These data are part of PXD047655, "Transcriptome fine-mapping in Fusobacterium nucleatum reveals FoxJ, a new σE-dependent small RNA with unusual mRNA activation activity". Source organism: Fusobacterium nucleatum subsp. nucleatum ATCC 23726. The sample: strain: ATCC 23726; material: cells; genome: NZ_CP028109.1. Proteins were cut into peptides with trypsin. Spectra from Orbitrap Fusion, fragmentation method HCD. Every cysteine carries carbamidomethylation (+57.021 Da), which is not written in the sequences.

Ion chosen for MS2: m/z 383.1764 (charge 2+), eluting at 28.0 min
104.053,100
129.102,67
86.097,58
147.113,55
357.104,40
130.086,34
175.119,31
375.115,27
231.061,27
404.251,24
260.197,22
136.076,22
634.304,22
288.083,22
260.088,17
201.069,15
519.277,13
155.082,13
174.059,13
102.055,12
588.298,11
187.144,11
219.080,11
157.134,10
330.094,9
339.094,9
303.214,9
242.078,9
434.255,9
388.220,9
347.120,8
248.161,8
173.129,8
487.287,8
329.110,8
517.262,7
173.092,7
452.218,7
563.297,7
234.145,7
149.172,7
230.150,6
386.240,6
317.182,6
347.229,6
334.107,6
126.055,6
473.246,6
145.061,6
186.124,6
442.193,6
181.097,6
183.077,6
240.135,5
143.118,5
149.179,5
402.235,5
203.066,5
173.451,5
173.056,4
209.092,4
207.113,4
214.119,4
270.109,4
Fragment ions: y1 = 147.113, y2 = 260.197, y3 = 347.229, y4 = 404.251, y5 = 519.277, y6 = 634.304, y1-18 = 129.102, y1-17 = 130.086, y4-18 = 386.240, a2 = 219.080, a3 = 334.107, DGS-18 internal = 242.078, DGS internal = 260.088, DDG internal = 288.083, DDGS internal = 375.115, imm(L/I) = 86.097, imm(M) = 104.053
Top candidate: MDDGSIK - 50%; alternatively MDDGSLK - 50%
Mass alone cannot separate the I and L versions.